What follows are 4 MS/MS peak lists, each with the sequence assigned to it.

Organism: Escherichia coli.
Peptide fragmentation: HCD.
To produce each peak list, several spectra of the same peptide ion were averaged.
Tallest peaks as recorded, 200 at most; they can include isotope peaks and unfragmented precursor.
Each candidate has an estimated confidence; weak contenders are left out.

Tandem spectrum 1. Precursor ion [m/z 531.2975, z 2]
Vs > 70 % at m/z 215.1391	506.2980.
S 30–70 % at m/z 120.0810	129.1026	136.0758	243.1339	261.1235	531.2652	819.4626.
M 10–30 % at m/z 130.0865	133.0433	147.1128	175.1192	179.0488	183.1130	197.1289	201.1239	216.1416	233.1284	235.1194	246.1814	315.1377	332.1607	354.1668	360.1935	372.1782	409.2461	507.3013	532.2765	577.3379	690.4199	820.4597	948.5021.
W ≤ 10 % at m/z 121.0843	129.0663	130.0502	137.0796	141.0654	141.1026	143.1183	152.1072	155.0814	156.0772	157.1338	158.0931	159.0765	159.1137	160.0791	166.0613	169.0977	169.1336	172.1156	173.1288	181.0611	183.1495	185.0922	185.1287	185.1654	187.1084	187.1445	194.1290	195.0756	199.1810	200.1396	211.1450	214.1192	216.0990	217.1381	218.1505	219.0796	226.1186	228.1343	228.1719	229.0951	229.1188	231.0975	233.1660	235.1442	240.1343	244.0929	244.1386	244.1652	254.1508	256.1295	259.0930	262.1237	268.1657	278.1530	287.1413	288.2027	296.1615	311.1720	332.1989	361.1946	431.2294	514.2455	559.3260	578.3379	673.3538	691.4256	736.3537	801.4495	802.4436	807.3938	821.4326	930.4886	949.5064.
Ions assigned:
y1-H2O	129.1026
y1-NH3	130.0865
imm. Y	136.0758
imm. Y 13C	137.0796
AP-CO internal	141.1026
y1	147.1128
LA-CO internal	157.1338
AP internal	169.0977
LA internal	185.1287
a2	215.1391
a2 13C	216.1416
y2-H2O	228.1719
EE-CO internal	231.0975
PY-CO internal	233.1284
b2	243.1339
b2 13C	244.1386
y2	246.1814
EE internal	259.0930
PY internal	261.1235
PY internal 13C	262.1237
APY internal	332.1607
b3-H2O	354.1668
PYV internal	360.1935
PYV internal 13C	361.1946
b3	372.1782
y3	409.2461
APYV internal	431.2294
y4	506.2980
y4 13C	507.3013
y5	577.3379
y5 13C	578.3379
y6	690.4199
y6 13C	691.4256
y7-H2O	801.4495
y7-H2O 13C	802.4436
y7	819.4626
y7 13C	820.4597
y8-H2O	930.4886
y8	948.5021
y8 13C	949.5064
Possible identities:
1. LEELAPYVK: 0.99
Order taken from the database: none

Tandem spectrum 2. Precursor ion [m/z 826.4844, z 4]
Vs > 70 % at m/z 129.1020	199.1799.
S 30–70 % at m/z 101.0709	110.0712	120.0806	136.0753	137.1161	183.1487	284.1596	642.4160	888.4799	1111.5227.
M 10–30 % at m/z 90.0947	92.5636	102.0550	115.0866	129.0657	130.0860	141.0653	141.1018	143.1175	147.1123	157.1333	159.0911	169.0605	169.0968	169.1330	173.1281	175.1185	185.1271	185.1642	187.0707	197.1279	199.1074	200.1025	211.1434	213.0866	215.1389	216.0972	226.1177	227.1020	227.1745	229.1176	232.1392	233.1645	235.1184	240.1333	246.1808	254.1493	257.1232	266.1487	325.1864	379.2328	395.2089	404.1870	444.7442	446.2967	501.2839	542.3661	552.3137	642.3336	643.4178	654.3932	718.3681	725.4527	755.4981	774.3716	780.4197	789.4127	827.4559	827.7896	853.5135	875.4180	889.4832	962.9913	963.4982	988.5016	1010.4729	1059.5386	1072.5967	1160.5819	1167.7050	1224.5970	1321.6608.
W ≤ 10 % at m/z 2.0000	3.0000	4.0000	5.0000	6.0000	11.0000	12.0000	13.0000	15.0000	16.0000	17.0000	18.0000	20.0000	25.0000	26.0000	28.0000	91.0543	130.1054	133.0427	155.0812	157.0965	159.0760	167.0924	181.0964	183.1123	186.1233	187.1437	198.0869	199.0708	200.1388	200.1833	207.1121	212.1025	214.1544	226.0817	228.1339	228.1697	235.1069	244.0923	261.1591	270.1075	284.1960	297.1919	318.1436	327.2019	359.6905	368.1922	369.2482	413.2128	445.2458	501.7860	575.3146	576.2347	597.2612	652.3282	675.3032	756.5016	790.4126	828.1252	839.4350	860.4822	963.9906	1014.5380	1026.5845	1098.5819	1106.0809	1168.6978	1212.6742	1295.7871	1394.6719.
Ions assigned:
imm. Q	101.0709
y1-H2O	129.1020
y1-NH3	130.0860
y1-H2O 13C	130.1054
y1	147.1123
a2	199.1799
a2 13C	200.1833
y4-NH3++	215.1389
b2	227.1745
y2-H2O	228.1697
y2	246.1808
b3	284.1960
y7-H2O++	369.2482
y4	446.2967
y6	642.4160
y6 13C	643.4178
y7	755.4981
y7 13C	756.5016
y11	1167.7050
y11 13C	1168.6978
Possible identities:
1. LLGQTSVDRLLQLSQGQAVKGNQLLPVSLVK: 0.90
Organism: Escherichia coli; Order taken from the database: Q4-K20, G21-L24, P26-V27, S28-L29

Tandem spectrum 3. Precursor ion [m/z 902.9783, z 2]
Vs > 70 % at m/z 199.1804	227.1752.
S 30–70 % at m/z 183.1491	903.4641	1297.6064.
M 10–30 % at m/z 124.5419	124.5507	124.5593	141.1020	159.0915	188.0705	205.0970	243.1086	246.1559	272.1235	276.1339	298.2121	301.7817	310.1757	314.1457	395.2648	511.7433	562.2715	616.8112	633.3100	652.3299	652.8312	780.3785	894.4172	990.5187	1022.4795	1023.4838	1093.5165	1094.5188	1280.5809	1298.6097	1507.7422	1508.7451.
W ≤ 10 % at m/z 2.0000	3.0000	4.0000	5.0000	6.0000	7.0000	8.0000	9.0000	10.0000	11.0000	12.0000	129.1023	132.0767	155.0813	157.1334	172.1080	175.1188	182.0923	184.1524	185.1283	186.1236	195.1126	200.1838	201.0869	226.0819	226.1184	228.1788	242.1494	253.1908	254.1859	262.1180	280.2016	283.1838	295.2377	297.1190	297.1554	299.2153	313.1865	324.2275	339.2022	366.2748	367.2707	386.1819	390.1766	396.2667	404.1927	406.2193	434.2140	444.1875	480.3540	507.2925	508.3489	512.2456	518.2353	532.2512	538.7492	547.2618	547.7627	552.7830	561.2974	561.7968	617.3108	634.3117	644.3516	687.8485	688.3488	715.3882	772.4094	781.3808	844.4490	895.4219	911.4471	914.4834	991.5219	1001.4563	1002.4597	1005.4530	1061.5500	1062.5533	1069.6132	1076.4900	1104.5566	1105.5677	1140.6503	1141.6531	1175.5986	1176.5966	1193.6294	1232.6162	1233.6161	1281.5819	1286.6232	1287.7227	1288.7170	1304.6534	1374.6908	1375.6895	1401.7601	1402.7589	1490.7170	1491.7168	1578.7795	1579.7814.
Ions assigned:
imm. W	159.0915
a2	199.1804
a2 13C	200.1838
y1	205.0970
b2	227.1752
b2 13C	228.1788
y2	276.1339
b3-H2O	280.2016
PAQ internal	297.1554
b3	298.2121
b3 13C	299.2153
NQA internal	314.1457
a4	367.2707
y3-H2O	386.1819
FNQ internal	390.1766
b4	395.2648
b4 13C	396.2667
y3	404.1927
PAQH internal	434.2140
a5	480.3540
PLPAQ internal	507.2925
b5	508.3489
y4	518.2353
PAQHQ internal	562.2715
PAQHQA internal	633.3100
PAQHQA internal 13C	634.3117
PLPAQH internal	644.3516
y8	1001.4563
y8 13C	1002.4597
b10	1069.6132
b11	1140.6503
b11 13C	1141.6531
y11-NH3	1280.5809
y11-NH3 13C	1281.5819
b12	1287.7227
b12 13C	1288.7170
y11	1297.6064
y11 13C	1298.6097
b13	1401.7601
b13 13C	1402.7589
y13-NH3	1490.7170
y13-NH3 13C	1491.7168
y13	1507.7422
y13 13C	1508.7451
y14	1578.7795
y14 13C	1579.7814
Possible identities:
1. LIAPLPAQHQAFNQAW: 0.99
Organism: Escherichia coli; Order taken from the database: P6-Q8, H9-Q10

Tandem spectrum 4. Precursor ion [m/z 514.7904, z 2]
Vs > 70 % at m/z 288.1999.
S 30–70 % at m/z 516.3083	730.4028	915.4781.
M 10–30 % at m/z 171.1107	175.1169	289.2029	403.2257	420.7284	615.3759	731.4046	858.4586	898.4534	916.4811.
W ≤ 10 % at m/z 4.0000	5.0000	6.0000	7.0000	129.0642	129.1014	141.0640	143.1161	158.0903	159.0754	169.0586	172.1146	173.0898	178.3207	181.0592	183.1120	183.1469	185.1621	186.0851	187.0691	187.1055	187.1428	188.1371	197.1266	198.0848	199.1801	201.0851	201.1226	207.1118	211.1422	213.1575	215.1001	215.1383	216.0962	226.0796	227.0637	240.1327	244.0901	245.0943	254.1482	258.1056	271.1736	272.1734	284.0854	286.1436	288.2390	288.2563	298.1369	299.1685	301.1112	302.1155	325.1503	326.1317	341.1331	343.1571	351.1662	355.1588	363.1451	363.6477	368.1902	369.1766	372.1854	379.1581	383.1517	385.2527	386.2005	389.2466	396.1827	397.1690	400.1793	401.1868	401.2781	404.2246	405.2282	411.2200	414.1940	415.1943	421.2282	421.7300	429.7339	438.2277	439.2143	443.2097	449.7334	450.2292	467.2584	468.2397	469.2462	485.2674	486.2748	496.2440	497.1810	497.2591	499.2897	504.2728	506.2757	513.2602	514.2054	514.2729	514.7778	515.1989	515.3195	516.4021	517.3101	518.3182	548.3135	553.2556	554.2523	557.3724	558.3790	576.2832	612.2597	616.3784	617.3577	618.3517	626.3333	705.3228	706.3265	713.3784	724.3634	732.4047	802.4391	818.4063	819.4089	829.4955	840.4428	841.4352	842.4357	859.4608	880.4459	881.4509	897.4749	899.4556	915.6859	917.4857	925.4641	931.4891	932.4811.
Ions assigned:
a2	143.1161
y1-NH3	158.0903
b2	171.1107
b2 13C	172.1146
y1	175.1169
VI-CO internal	185.1621
GQ internal	186.0851
DV-CO internal	187.1055
VI internal	213.1575
DV internal	215.1001
QD-CO internal	216.0962
QD internal	244.0901
QD internal 13C	245.0943
a3	271.1736
a3 13C	272.1734
y2	288.1999
y2 13C	289.2029
b3	299.1685
GQD internal	301.1112
GQD internal 13C	302.1155
QDV internal	343.1571
y3-NH3	386.2005
b4-H2O	396.1827
b4-NH3	397.1690
GQDV internal	400.1793
GQDV internal 13C	401.1868
y3	403.2257
y3 13C	404.2246
y3 13C2	405.2282
b4	414.1940
b4 13C	415.1943
y7-H2O++	420.7284
y7-H2O++ 13C	421.2282
y7-H2O++ 13C2	421.7300
y7++	429.7339
DVID internal	443.2097
y8-NH3++	449.7334
prec-NH3++	506.2757
prec++	514.7778
y5	615.3759
y5 13C	616.3784
y6-NH3	713.3784
y6	730.4028
y6 13C	731.4046
y6 13C2	732.4047
y7-H2O	840.4428
y7-NH3	841.4352
y7-NH3 13C	842.4357
y7	858.4586
y7 13C	859.4608
y8-H2O	897.4749
y8-NH3	898.4534
y8-NH3 13C	899.4556
y8	915.4781
y8 13C	916.4811
y8 13C2	917.4857
Possible identities:
1. LGQDVIDIR: 0.99
Organism: Escherichia coli; Order taken from the database: V5-I6